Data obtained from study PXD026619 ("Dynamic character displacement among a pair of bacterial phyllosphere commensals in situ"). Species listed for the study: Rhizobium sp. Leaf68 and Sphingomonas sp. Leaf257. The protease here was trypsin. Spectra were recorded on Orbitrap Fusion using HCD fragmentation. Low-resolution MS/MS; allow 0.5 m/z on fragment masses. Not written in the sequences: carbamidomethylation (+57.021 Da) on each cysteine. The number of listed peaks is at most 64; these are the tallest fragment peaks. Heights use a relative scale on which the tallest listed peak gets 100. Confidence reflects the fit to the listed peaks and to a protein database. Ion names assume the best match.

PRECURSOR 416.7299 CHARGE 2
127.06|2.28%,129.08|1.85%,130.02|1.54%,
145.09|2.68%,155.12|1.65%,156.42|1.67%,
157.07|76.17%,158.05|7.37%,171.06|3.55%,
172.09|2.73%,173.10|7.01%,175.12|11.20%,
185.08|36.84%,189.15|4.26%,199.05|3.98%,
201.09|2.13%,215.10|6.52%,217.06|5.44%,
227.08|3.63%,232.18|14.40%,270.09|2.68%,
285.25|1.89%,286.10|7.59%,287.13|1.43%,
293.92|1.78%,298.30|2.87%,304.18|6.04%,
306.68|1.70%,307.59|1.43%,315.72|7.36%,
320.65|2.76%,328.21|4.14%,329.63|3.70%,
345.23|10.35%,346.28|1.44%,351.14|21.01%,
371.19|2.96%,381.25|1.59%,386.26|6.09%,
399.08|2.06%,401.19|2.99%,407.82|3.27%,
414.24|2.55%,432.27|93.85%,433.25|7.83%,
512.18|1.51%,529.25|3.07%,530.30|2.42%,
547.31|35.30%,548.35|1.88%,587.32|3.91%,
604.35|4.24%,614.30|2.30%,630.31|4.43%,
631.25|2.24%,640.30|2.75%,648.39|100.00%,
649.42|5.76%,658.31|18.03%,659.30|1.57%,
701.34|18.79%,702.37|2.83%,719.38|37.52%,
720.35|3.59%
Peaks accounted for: 175.12 [y1], 232.18 [y2], 345.23 [y3], 432.27 [y4], 547.31 [y5], 648.39 [y6], 719.38 [y7], 185.08 [b2], 286.10 [b3], 401.19 [b4], 658.31 [b7], 215.10 [y2-NH3], 328.21 [y3-NH3], 414.24 [y4-H2O], 529.25 [y5-H2O], 701.34 [y7-H2O], 351.14 [y7-H2O++], 640.30 [b7-H2O], 157.07 [a2 or y1-H2O], 433.25 [y4 13C], 548.35 [y5 13C], 649.42 [y6 13C], 659.30 [b7 13C], 720.35 [y7 13C]
Top hit: LATDSLGR (0.99)
PTMs: none
Molecular formula: C34H61N11O13
Share of listed intensity explained: 81%
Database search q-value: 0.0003
Neutral mass: 831.445 Da
Residues the ladder does not order: none